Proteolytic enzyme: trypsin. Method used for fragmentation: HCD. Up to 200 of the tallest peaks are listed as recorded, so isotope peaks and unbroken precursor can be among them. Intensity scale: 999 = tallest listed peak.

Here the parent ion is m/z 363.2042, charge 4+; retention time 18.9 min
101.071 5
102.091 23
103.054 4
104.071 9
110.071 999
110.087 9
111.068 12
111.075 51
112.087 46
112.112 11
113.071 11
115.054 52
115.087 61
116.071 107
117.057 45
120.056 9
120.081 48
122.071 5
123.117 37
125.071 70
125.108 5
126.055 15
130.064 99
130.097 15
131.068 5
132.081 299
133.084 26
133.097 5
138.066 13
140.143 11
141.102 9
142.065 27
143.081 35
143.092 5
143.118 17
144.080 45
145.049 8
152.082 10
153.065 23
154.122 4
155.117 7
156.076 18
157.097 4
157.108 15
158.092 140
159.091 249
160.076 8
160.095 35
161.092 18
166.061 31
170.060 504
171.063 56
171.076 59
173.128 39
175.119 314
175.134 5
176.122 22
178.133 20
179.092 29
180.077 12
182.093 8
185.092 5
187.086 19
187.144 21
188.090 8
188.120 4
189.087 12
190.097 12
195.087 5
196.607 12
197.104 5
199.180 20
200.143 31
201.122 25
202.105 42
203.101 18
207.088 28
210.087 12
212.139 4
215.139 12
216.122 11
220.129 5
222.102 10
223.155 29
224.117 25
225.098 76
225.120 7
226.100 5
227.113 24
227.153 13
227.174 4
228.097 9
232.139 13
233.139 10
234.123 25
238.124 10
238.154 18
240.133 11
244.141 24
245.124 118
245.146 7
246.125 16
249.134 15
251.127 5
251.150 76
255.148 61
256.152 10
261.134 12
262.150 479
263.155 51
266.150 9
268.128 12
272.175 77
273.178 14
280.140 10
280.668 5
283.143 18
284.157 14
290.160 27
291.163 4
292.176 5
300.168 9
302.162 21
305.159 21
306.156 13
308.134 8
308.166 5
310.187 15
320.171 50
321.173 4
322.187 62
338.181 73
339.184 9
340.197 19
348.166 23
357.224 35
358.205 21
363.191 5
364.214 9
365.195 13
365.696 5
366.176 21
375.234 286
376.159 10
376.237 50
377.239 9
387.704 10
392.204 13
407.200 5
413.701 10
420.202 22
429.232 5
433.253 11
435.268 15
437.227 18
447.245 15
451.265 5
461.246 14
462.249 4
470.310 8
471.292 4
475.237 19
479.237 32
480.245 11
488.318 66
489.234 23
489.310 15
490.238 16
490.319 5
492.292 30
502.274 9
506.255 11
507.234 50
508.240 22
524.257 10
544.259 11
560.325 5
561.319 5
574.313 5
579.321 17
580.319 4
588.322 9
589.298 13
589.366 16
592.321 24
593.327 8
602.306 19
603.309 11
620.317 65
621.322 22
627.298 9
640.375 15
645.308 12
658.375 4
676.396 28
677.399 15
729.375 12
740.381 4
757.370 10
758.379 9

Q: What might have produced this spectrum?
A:
1. WLHSLHSTLLSR	99%

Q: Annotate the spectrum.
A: 110.071 = H immonium, 111.075 = H immonium isotope, 112.087 = R-NH3 immonium, 157.108 = y1-H2O, 158.092 = y1-NH3, 159.091 = W immonium, 160.095 = W immonium isotope, 161.092 = int ST-CO, 171.076 = int ST-H2O, 173.128 = int SL-CO, 175.119 = y1, 176.122 = y1 isotope, 187.144 = int TL-CO, 188.120 = y3++, 189.087 = int ST, 197.104 = int HS-CO, 199.180 = int LL-CO, 201.122 = int SL, 207.088 = int HS-H2O, 215.139 = int TL, 223.155 = int LH-CO, 225.098 = int HS, 226.100 = int HS isotope, 227.174 = int LL, 244.141 = y2-H2O, 245.124 = y2-NH3, 245.146 = y2-H2O isotope, 246.125 = y2-NH3 isotope, 251.150 = int LH, 262.150 = y2, 263.155 = y2 isotope, 272.175 = a2, 273.178 = a2 isotope, 300.168 = b2, 320.171 = int LHS-H2O, 321.173 = int LHS-H2O isotope, 338.181 = int LHS, 339.184 = int LHS isotope, 357.224 = y3-H2O, 358.205 = y3-NH3, 375.234 = y3, 376.237 = y3 isotope, 377.239 = y3 2nd isotope, 387.704 = b6++, 437.227 = b3, 451.265 = int LHSL, 470.310 = y4-H2O, 471.292 = y4-NH3, 475.237 = int HSLH, 488.318 = y4, 506.255 = b4-H2O, 524.257 = b4, 589.366 = y5, 676.396 = y6, 677.399 = y6 isotope

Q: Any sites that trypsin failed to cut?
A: Missed sites: 0.

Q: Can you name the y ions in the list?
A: y1, y2, y3, y4, y5 and y6.

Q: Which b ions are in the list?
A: b2, b3, b4 and b6.

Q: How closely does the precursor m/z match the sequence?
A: -0.8 ppm, based on a calculated m/z of 363.2045.